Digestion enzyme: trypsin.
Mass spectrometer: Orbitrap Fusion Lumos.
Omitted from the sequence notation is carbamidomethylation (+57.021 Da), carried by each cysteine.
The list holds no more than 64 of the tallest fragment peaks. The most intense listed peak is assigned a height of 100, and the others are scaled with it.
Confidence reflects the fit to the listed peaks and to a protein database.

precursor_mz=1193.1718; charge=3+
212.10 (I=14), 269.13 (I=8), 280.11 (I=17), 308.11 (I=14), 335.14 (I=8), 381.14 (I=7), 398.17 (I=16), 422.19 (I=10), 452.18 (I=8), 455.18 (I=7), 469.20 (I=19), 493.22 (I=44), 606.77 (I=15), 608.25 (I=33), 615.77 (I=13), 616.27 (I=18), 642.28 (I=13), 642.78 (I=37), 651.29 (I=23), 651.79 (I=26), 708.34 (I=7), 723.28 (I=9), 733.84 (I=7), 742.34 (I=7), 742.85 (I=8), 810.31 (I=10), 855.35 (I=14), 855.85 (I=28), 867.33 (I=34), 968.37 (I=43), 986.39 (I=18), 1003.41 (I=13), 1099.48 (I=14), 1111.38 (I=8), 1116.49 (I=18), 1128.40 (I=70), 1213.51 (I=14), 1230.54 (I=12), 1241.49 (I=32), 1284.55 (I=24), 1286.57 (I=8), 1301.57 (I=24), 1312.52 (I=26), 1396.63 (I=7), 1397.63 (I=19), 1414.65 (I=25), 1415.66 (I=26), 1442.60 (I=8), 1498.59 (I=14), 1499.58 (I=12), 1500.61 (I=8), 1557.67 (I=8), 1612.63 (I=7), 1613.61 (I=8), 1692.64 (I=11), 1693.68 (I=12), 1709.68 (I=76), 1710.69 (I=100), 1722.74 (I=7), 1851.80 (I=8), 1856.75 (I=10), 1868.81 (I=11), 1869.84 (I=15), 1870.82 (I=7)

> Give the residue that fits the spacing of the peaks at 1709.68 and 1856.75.
Here the gap is 147.07, a match for phenylalanine (F) with its residue mass of 147.07.

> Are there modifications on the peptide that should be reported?
No reportable modification.

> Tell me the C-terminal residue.
Arginine (R)

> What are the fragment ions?
335.14 [y2], 422.19 [y3], 493.22 [y4], 608.25 [y5], 723.28 [y6], 810.31 [y7], 867.33 [y8], 968.37 [y9], 1128.40 [y10], 1241.49 [y11], 1312.52 [y12], 1498.59 [y14], 1612.63 [y15], 1709.68 [y16], 855.35 [y16++], 1856.75 [y17], 1003.41 [b9], 1116.49 [b10], 1230.54 [b11], 615.77 [b11++], 1301.57 [b12], 651.29 [b12++], 1414.65 [b13], 1111.38 [y10-NH3], 212.10 [b2-H2O], 986.39 [b9-NH3], 1099.48 [b10-NH3], 1213.51 [b11-NH3], 606.77 [b11-H2O++], 1284.55 [b12-NH3], 642.28 [b12-H2O++], 642.78 [b12-NH3++], 1397.63 [b13-NH3], 1557.67 [b14-NH3], 1851.80 [b16-NH3], 1693.68 [b31-NH3++], 269.13 [internal-PNG], 280.11 [internal-CF-CO], 308.11 [internal-CF], 398.17 [internal-PNGE], 455.18 [internal-CFF], 469.20 [internal-PNGEA], 616.27 [b11++ 13C], 651.79 [b12++ 13C], 855.85 [y16++ 13C], 1415.66 [b13 13C], 1710.69 [y16 13C]

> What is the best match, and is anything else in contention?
{"QTFTGHESDINAICFFPNGEAICTGSDDASCR": 0.99}

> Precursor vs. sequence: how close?
With a calculated m/z of 1193.1733, the error comes to -1.2 ppm.

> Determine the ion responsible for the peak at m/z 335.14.
mz=335.14; ion=y2; description=the last 2 residues (CR), charge 1+

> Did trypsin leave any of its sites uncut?
No, none.

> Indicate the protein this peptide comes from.
Guanine nucleotide-binding protein G(I)/G(S)/G(T) subunit beta-3 (GNB3, P16520), residues 220 to 251.